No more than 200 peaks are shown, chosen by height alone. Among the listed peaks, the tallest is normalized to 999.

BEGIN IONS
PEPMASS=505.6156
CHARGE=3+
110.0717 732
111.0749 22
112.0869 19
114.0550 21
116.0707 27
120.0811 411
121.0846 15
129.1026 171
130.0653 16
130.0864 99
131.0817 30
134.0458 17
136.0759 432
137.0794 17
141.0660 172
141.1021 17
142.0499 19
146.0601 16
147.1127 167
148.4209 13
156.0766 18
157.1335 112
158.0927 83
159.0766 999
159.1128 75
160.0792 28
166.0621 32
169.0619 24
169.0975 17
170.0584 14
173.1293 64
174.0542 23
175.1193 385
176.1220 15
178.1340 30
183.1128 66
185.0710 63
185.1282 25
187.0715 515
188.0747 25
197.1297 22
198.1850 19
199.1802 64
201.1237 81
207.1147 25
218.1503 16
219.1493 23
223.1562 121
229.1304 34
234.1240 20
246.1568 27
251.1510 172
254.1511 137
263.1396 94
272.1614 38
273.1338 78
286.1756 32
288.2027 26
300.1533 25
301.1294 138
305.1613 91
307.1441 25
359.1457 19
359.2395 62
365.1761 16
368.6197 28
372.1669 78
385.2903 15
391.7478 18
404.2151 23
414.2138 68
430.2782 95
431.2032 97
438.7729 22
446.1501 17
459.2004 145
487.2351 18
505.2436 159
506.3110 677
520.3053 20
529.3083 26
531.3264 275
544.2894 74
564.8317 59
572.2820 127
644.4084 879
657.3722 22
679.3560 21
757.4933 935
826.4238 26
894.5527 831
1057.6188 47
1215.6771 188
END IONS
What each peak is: 175.12 y1 | 246.16 y2 | 359.24 y3 | 430.28 y4 | 531.33 y5 | 644.41 y6 | 757.49 y7 | 894.55 y8 | 1057.62 y9 | 529.31 y9++ | 564.83 y10++ | 1215.68 y11 | 187.07 b2 | 300.15 b3 | 158.09 y1-NH3 | 229.13 y2-NH3 | 438.77 y8-H2O++ | 520.31 y9-H2O++ | 169.06 b2-H2O | 159.08 a2 | 272.16 a3 | 157.13 int. AL-CO | 173.13 int. LS-CO | 183.11 int. LS-H2O | 185.13 int. AL | 201.12 int. LS | 223.16 int. HL-CO | 251.15 int. HL | 273.13 int. YH-CO | 286.18 int. LTA | 301.13 int. YH | 372.17 int. AYH | 414.21 int. YHL | 459.20 int. SAYH | 110.07 imm(H) | 112.09 imm(R-NH3) | 136.08 imm(Y) | 111.07 imm(H) 13C | 137.08 imm(Y) 13C | 160.08 a2 13C | 176.12 y1 13C | 188.07 b2 13C
Top hit: DALSAYHLLTALAR 0.99
PTMs: none
Bonds covered: 12 of 13
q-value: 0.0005
Neutral mass: 1513.825 Da
Order taken from the database: D1-A2

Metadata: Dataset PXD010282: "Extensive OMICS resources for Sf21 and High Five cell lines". Organisms in this study: Spodoptera frugiperda and Trichoplusia ni. Sample details: strain: Sf21; material: cells; extract: tryptic peptides, high pH reversed-phase prefractionated; method: MaxQuant Andromeda peak list, HCD FTMS. Proteins were cut into peptides with trypsin. Charge deconvolution was applied to those fragments whose charge was readable.